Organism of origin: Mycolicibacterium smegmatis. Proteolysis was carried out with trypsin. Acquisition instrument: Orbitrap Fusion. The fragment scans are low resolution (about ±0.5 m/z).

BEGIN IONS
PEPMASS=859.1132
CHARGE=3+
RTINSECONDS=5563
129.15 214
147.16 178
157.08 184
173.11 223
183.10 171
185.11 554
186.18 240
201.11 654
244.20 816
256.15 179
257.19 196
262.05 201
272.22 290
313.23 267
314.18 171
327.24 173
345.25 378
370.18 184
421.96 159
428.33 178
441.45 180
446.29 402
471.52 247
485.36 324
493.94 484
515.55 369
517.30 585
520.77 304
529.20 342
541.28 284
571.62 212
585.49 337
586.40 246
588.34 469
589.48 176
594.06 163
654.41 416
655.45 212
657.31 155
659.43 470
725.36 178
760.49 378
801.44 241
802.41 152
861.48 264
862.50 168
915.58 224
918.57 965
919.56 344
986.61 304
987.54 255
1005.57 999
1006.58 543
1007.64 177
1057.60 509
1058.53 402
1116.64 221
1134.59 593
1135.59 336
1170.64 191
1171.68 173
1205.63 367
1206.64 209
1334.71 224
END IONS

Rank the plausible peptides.
PSKLDLFNAALAEAESGTTAAATTPK
Probability correct: 99%

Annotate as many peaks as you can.
147.16 = y1 | 244.20 = y2 | 345.25 = y3 | 173.11 = y3(2+) | 446.29 = y4 | 517.30 = y5 | 588.34 = y6 | 659.43 = y7 | 760.49 = y8 | 861.48 = y9 | 918.57 = y10 | 1005.57 = y11 | 1134.59 = y12 | 1205.63 = y13 | 1334.71 = y14 | 185.11 = b2 | 313.23 = b3 | 541.28 = b5 | 654.41 = b6 | 801.44 = b7 | 915.58 = b8 | 986.61 = b9 | 493.94 = b9(2+) | 1057.60 = b10 | 1170.64 = b11 | 129.15 = y1-18 | 327.24 = y3-18 | 428.33 = y4-18 | 157.08 = a2 or b3(2+) | 589.48 = y6 13C | 655.45 = b6 13C | 802.41 = b7 13C | 862.50 = y9 13C | 919.56 = y10 13C | 1006.58 = y11 13C | 1058.53 = b10 13C | 1135.59 = y12 13C | 1171.68 = b11 13C | 1206.64 = y13 13C

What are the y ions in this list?
y1, y2, y3, y4, y5, y6, y7, y8, y9, y10, y11, y12, y13 and y14.

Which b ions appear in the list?
b2, b3, b5, b6, b7, b8, b9, b10 and b11.

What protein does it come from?
Small ribosomal subunit protein bS16 (rpsP, A0QV37), residues 100 to 125.

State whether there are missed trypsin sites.
Number missed: 1, directly after K3.